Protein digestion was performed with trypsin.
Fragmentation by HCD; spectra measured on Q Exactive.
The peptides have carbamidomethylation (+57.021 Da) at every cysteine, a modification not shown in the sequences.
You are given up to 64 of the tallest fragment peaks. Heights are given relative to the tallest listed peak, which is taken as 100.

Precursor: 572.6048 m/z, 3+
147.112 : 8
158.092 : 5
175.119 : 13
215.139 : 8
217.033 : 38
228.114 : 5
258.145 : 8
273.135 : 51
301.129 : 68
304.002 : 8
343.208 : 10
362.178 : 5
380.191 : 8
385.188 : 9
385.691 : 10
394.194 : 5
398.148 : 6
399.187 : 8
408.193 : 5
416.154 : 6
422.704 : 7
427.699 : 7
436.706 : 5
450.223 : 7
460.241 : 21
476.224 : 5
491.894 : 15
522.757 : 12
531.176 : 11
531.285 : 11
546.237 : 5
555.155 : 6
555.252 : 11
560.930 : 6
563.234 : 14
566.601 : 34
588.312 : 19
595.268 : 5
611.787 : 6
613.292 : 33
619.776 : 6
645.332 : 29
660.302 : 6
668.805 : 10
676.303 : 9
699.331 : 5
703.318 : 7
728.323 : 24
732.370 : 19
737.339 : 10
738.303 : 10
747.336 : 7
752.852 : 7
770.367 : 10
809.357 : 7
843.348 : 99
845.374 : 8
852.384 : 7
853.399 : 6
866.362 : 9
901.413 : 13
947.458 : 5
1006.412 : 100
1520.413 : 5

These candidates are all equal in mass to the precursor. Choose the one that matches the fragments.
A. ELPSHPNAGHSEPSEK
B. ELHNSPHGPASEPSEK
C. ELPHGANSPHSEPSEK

Chosen: B (ELHNSPHGPASEPSEK). Totals of matched b and y ions: 4 for A, 11 for B and 4 for C.

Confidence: almost certain, 99%
Peak labels:
147.112: y1
460.241: y4
676.303: y6
422.704: y8^2+
901.413: y9
611.787: y12^2+
668.805: y13^2+
737.339: y14^2+
491.894: y14^3+
380.191: b3
408.193: b7^2+
436.706: b8^2+
258.145: y2-H2O
728.323: y14-H2O^2+
362.178: b3-H2O
476.224: b4-H2O
660.302: b6-H2O
399.187: b7-H2O^2+
427.699: b8-H2O^2+
555.252: b11-H2O^2+
619.776: b12-H2O^2+
215.139: a2
566.601: precursor-H2O^3+
Probable second peptide in the scan: HYDDYSSTR, 2+, precursor 572.24. Ions: y1 175.119, b2 301.129, b3 416.154, y5 613.292, y7 843.348, y8 1006.412